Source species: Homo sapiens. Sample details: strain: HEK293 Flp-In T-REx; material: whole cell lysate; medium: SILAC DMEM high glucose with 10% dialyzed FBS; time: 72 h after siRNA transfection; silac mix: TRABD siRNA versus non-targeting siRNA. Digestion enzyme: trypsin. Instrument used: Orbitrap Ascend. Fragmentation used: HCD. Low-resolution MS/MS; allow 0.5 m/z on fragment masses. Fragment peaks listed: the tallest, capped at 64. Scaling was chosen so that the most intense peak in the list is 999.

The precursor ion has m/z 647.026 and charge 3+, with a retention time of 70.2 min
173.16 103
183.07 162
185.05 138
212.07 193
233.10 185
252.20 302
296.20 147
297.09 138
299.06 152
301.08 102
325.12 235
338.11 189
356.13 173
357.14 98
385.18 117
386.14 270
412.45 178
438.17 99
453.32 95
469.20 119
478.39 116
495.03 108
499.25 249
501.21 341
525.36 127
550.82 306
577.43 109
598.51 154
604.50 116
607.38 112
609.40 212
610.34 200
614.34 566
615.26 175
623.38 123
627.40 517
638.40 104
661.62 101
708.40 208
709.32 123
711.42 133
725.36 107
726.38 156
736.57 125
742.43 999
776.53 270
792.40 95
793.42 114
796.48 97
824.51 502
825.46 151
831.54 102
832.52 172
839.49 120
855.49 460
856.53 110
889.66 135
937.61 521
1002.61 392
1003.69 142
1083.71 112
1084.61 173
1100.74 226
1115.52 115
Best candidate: TVHYLPILFIDQLSNR(+10) (0.99)
PTMs: a heavy SILAC label on R16
Formula: C84[13C]6H141N19[15N]4O24
Calculated mass: 1938.0603 Da
Share of listed intensity explained: 52%
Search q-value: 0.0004
From protein: Lipid scramblase CLPTM1L (CLPTM1L, Q96KA5)
Location: 206-221
Organism: Homo sapiens
Precursor neutral mass: 1938.056 Da
Order not shown by the fragments: T1-H3
Peak labels:
173.16 103 a2
183.07 162 ?
185.05 138 y1
212.07 193 ?
233.10 185 ?
252.20 302 ?
296.20 147 ?
297.09 138 ?
299.06 152 y2
301.08 102 ?
325.12 235 ?
338.11 189 b3
356.13 173 ?
357.14 98 ?
385.18 117 ?
386.14 270 y3
412.45 178 ?
438.17 99 ?
453.32 95 ?
469.20 119 ?
478.39 116 ?
495.03 108 ?
499.25 249 y4
501.21 341 b4
525.36 127 ?
550.82 306 ?
577.43 109 ?
598.51 154 ?
604.50 116 ?
607.38 112 ?
609.40 212 y5-H2O
610.34 200 ?
614.34 566 b5
615.26 175 b5 13C
623.38 123 ?
627.40 517 y5
638.40 104 ?
661.62 101 ?
708.40 208 ?
709.32 123 ?
711.42 133 b6
725.36 107 y6-NH3
726.38 156 ?
736.57 125 ?
742.43 999 y6
776.53 270 ?
792.40 95 ?
793.42 114 ?
796.48 97 a7
824.51 502 b7
825.46 151 b7 13C
831.54 102 ?
832.52 172 ?
839.49 120 ?
855.49 460 y7
856.53 110 y7 13C
889.66 135 ?
937.61 521 b8
1002.61 392 y8
1003.69 142 y8 13C
1083.71 112 ?
1084.61 173 b9
1100.74 226 ?
1115.52 115 ?